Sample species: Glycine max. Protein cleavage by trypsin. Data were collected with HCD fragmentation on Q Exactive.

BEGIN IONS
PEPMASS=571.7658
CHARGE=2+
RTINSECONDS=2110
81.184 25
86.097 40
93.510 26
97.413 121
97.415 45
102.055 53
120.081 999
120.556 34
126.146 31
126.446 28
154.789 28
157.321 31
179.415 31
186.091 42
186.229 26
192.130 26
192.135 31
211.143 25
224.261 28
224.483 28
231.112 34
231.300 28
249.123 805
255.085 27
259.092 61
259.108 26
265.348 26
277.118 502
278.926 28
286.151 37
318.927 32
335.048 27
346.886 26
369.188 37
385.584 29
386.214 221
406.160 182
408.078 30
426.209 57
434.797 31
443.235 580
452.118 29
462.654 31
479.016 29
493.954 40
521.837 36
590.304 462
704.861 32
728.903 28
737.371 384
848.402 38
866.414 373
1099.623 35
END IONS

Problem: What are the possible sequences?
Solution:
* FEEFFGPGGR, 0.99

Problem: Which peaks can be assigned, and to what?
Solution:
ion	m/z
y4	386.214
y5	443.235
y6	590.304
y7	737.371
y7^2	369.188
y8	866.414
b2	277.118
b3	406.160
y5-NH3	426.209
y8-H2O	848.402
b2-H2O	259.108
a2	249.123
EE internal	259.092
imm E	102.055
imm F	120.081

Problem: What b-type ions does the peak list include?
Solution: b2 and b3.

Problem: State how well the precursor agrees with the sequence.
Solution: -1.9 ppm, based on a calculated m/z of 571.7669.

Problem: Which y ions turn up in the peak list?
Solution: y4, y5, y6, y7 and y8.

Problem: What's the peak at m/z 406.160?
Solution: The peak at m/z 406.160 belongs to b3, i.e. the first 3 residues (FEE), charge 1+.